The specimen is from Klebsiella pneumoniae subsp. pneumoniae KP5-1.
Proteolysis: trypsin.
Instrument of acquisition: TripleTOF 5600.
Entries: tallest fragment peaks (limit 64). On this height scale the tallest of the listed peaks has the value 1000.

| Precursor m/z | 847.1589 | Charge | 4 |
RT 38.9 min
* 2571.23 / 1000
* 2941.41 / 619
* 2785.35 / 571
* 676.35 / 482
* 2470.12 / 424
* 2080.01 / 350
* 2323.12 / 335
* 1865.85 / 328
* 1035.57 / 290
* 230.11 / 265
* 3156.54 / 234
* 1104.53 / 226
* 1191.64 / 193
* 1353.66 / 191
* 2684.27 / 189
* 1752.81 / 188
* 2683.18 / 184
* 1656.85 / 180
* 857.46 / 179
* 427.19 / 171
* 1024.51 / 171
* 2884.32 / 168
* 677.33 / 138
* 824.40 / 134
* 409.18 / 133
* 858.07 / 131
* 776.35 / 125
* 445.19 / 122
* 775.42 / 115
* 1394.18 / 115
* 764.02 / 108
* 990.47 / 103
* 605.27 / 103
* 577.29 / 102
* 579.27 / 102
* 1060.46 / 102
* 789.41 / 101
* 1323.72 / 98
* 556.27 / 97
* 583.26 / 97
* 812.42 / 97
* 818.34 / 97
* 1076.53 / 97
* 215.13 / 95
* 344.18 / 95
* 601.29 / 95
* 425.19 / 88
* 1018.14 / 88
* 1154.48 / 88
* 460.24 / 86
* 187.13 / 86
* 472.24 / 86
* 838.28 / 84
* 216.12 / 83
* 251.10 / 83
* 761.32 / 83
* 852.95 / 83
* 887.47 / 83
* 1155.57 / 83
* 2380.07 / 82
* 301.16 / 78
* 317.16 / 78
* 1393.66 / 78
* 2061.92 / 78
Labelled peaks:
579.27	y5
676.35	y6 +P
1024.51	y9 +GYK
577.29	y10++ +E
1353.66	y12 +AE
677.33	y12++
1752.81	y15 +DHF
1865.85	y16 +I
2080.01	y18 +TL
1104.53	y19++ +Q
2323.12	y20 +D
2470.12	y21 +F
2571.23	y22 +T
2684.27	y23 +L
2785.35	y24 +T
2884.32	y25 +V
2941.41	y26 +G
3156.54	y28 +SQ
1076.53	y29+++ +A
230.11	b3 +SAA
445.19	b5 +SQ
601.29	b7 +GV
2061.92	y18-H2O
427.19	b5-H2O
Suggested sequence: SAASQGVTLTFDQTLIDHFAEEGYKPEFGAR (prob. 0.99)
PTMs: none
Precursor mass error: -5.8 ppm
Cleavages seen: 18 of 30
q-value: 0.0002
Precursor neutral mass: 3384.606 Da
Stretches of unproven order: S1-A2, S4-Q5, T14-L15, D17-F19, A20-E21, G23-K25, E27-R31